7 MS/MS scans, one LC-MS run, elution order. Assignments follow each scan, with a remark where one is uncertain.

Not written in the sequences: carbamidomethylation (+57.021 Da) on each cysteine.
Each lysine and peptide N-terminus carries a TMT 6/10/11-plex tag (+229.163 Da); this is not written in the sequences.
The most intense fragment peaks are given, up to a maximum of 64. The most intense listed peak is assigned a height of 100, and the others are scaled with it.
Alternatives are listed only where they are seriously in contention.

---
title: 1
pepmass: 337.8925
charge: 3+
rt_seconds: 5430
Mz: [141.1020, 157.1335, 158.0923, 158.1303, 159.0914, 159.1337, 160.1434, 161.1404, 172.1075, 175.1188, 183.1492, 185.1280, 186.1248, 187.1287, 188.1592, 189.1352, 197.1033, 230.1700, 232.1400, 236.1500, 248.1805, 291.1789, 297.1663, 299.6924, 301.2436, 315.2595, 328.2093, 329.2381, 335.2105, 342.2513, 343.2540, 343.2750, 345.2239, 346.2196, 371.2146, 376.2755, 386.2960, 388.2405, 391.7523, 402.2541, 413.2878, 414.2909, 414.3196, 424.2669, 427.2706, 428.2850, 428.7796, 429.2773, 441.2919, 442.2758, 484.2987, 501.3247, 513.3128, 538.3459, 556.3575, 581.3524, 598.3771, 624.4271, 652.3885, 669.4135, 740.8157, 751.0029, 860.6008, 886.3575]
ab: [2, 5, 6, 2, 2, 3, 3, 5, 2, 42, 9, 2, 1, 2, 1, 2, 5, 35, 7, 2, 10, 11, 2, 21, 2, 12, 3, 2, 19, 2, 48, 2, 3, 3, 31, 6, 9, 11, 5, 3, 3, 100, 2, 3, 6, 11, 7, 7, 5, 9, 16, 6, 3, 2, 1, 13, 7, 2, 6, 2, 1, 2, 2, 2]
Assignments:
| m/z | ion |
|---|---|
| 158.09 | y1-NH3 |
| 175.12 | y1 |
| 230.17 | tag ion |
| 291.18 | y5-NH3++ |
| 299.69 | y5++ |
| 315.26 | a1 |
| 335.21 | y6++ |
| 343.25 | b1 |
| 371.21 | y3-NH3 |
| 386.30 | a2 |
| 388.24 | y3 |
| 414.29 | b2 |
| 424.27 | internal PIGR |
| 484.30 | y4-NH3 |
| 501.32 | y4 |
| 581.35 | y5-NH3 |
| 598.38 | y5 |
| 624.43 | b4 |
| 652.39 | y6-NH3 |
| 669.41 | y6 |
Peptide: LAPIGRR [50%]; alternatively LAPLGRR [50%]

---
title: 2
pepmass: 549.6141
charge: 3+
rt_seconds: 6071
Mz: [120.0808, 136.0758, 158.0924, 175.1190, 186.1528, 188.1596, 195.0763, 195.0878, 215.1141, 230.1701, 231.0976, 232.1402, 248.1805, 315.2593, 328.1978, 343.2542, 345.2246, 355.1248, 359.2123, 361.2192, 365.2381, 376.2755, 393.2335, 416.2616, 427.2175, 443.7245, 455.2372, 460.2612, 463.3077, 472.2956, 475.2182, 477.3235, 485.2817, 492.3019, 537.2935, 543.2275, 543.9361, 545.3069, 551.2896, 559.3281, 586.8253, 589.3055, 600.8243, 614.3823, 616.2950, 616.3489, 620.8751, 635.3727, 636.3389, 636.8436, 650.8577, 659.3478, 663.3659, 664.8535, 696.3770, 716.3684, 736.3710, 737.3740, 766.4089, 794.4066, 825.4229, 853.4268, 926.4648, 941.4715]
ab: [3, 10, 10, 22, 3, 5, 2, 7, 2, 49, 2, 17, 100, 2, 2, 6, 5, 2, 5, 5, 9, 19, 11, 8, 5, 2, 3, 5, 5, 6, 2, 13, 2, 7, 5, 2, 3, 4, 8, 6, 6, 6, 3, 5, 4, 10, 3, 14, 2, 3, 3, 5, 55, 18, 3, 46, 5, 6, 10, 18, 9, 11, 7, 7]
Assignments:
| m/z | ion |
|---|---|
| 136.08 | imm Y |
| 158.09 | y1-NH3 |
| 175.12 | y1 |
| 215.11 | y2-NH3 |
| 230.17 | tag ion |
| 232.14 | y2 |
| 328.20 | y3-NH3 |
| 345.22 | y3 |
| 365.24 | a1 |
| 393.23 | b1 |
| 416.26 | y4 |
| 427.22 | y8++ |
| 492.30 | b2 |
| 543.94 | parent-NH3+++ |
| 545.31 | y5 |
| 616.30 | b9++ |
| 635.37 | a4 |
| 659.35 | y6 |
| 663.37 | b4 |
| 716.37 | y7 |
| 766.41 | a5 |
| 794.41 | b5 |
| 853.43 | y8 |
Peptide: YVGNMHGNEALGR [99%]

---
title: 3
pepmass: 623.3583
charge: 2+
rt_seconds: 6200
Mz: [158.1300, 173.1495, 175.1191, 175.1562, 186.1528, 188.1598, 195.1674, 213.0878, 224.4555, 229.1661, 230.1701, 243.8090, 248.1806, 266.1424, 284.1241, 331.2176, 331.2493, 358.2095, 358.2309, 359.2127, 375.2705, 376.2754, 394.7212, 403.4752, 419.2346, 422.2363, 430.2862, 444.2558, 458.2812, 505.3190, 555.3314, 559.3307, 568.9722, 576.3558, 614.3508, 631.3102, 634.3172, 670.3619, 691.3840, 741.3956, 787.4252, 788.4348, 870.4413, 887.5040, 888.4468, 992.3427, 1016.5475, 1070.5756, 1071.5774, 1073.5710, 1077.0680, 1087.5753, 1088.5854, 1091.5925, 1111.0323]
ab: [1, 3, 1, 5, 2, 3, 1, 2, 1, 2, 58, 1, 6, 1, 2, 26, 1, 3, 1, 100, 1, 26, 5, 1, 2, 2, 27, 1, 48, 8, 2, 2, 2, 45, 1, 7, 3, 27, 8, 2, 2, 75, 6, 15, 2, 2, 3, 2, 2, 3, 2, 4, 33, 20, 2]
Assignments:
| m/z | ion |
|---|---|
| 213.09 | internal PD |
| 230.17 | tag ion |
| 284.12 | internal PDA |
| 331.22 | a1 |
| 359.21 | b1 |
| 376.28 | y1 |
| 394.72 | y5++ |
| 430.29 | a2 |
| 444.26 | y6++ |
| 458.28 | b2 |
| 505.32 | y2 |
| 555.33 | b3 |
| 559.33 | y3-NH3 |
| 576.36 | y3 |
| 614.35 | parent-H2O++ |
| 670.36 | b4 |
| 691.38 | y4 |
| 741.40 | b5 |
| 788.43 | y5 |
| 870.44 | b6 |
| 887.50 | y6 |
Peptide: EVPDAEK [99%]

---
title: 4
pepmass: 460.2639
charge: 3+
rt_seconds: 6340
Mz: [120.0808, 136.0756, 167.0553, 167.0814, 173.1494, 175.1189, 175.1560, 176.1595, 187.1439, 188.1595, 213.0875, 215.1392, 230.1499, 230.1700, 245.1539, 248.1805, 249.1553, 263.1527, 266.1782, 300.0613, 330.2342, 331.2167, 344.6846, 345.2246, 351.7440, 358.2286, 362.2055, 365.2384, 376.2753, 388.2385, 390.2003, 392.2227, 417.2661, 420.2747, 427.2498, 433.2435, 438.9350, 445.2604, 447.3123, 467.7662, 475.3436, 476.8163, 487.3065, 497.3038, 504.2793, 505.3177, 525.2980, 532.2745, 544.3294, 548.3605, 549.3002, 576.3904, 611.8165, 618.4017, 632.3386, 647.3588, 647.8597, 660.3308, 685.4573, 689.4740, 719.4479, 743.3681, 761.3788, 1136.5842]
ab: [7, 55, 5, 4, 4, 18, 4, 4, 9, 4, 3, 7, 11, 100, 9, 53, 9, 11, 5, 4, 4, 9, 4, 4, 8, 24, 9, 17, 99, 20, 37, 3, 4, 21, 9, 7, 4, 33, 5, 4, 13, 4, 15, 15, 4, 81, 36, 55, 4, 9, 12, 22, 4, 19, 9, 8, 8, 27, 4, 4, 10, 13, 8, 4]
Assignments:
| m/z | ion |
|---|---|
| 230.17 | tag ion |
| 362.21 | a1 |
| 376.28 | y1 |
| 390.20 | b1 |
| 433.24 | a2 |
| 487.31 | y2-H2O |
| 504.28 | a3 |
| 505.32 | y2 |
| 532.27 | b3 |
| 618.40 | y3 |
| 632.34 | a4 |
| 660.33 | b4 |
| 719.45 | y4 |
| 743.37 | b5-H2O |
| 761.38 | b5 |
Peptide: CAAQTLEK [99%]

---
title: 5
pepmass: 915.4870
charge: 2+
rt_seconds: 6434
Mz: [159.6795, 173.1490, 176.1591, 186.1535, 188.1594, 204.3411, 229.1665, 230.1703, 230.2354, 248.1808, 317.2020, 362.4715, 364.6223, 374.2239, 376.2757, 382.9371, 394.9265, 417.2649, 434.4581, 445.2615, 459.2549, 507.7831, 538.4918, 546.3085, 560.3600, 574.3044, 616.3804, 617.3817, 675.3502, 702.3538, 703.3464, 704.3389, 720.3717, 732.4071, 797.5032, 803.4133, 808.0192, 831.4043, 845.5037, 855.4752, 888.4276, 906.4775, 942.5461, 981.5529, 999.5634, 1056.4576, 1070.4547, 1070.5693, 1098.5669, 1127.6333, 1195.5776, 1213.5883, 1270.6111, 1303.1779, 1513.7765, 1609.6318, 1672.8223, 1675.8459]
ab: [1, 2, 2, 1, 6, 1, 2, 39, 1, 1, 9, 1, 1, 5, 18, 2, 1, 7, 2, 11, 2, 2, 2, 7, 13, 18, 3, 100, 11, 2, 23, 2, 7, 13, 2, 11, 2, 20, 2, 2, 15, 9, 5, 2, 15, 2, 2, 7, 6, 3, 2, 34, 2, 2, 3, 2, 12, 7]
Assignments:
| m/z | ion |
|---|---|
| 230.17 | tag ion |
| 317.20 | b1 |
| 374.22 | b2 |
| 376.28 | y1 |
| 417.26 | a3 |
| 445.26 | b3 |
| 546.31 | a4 |
| 560.36 | y3 |
| 574.30 | b4 |
| 617.38 | y4 |
| 675.35 | a5 |
| 703.35 | b5 |
| 720.37 | y12-NH3++ |
| 732.41 | y5 |
| 803.41 | a6 |
| 831.40 | b6 |
| 888.43 | b7 |
| 906.48 | parent-H2O++ |
| 942.55 | y7 |
| 981.55 | y8-H2O |
| 999.56 | y8 |
| 1070.57 | a9 |
| 1098.57 | b9 |
| 1127.63 | y9 |
| 1195.58 | b10-H2O |
| 1213.59 | b10 |
| 1270.61 | b11 |
| 1513.78 | y13 |
Peptide: SGAEEQGPIDGPSK [99%]

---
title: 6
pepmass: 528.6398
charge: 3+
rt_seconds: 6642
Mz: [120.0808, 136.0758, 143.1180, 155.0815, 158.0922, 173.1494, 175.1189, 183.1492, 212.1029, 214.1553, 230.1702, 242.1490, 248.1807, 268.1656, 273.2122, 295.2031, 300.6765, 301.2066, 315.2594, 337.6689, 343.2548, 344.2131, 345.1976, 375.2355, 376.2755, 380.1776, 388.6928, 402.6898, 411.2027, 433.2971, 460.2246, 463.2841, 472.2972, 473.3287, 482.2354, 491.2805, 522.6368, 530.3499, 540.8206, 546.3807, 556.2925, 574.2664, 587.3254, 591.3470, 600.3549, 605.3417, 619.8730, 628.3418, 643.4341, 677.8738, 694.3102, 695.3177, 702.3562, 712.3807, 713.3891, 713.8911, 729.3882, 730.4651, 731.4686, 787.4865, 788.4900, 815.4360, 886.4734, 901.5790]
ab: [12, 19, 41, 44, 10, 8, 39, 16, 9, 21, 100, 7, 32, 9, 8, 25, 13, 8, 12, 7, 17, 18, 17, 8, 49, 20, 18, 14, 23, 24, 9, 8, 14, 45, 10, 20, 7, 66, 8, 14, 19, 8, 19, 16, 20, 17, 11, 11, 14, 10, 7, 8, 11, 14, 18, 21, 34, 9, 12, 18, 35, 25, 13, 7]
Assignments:
| m/z | ion |
|---|---|
| 158.09 | y1-NH3 |
| 175.12 | y1 |
| 230.17 | tag ion |
| 315.26 | a1 |
| 343.25 | b1 |
| 375.24 | y3 |
| 472.30 | b2 |
| 522.64 | parent-H2O+++ |
| 540.82 | b7++ |
| 600.35 | b3 |
| 605.34 | b8++ |
| 729.39 | y6 |
Peptide: LEQVRPQELSR [99%]

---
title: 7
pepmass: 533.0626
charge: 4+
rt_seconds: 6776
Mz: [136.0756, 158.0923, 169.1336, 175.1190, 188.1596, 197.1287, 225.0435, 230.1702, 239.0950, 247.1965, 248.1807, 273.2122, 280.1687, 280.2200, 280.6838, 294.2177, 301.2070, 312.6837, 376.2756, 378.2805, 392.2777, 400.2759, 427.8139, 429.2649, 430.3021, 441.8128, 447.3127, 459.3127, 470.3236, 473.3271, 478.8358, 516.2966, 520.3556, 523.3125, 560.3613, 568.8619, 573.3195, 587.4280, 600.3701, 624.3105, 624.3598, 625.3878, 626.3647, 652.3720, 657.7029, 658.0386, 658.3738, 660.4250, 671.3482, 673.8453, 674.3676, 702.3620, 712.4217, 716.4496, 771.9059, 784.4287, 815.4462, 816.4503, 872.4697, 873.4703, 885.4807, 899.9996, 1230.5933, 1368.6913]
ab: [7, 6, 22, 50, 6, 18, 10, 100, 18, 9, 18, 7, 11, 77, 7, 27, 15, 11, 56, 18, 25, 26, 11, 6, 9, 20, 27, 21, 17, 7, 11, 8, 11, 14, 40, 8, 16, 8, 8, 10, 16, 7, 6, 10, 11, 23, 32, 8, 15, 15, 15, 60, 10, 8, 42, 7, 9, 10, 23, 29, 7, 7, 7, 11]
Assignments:
| m/z | ion |
|---|---|
| 158.09 | y1-NH3 |
| 175.12 | y1 |
| 230.17 | tag ion |
| 280.17 | y4++ |
| 294.22 | b1++ |
| 392.28 | b3++ |
| 441.81 | b4++ |
| 470.32 | b5++ |
| 587.43 | b1 |
| 624.31 | y10++ |
| 652.37 | b13+++ |
| 671.35 | y5-NH3 |
| 673.85 | y11++ |
| 712.42 | b9-H2O++ |
| 771.91 | y13++ |
| 784.43 | y6-NH3 |
| 885.48 | y7-NH3 |
| 1230.59 | y10-NH3 |
Peptide: KPVVGQCTIERLDR [90%]
Probable second peptide in the scan: AAGSGELGVTM[Oxidation]K [z=3] - y1 376.28, b3 429.26, b4 516.30, y2 523.31, b5 573.32, y3 624.36, b6 702.36, b7 815.45, b8 872.47

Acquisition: The sample is from Homo sapiens. Sample details: material: lung tissue; clinical group: never-smoker lung adenocarcinoma without EGFR or ALK alteration; extract: tryptic peptides, high-pH reversed-phase fraction, global proteome; fraction: 15. The protein sample was treated with trypsin for digestion. The instrument was Q Exactive, and the fragmentation method was HCD.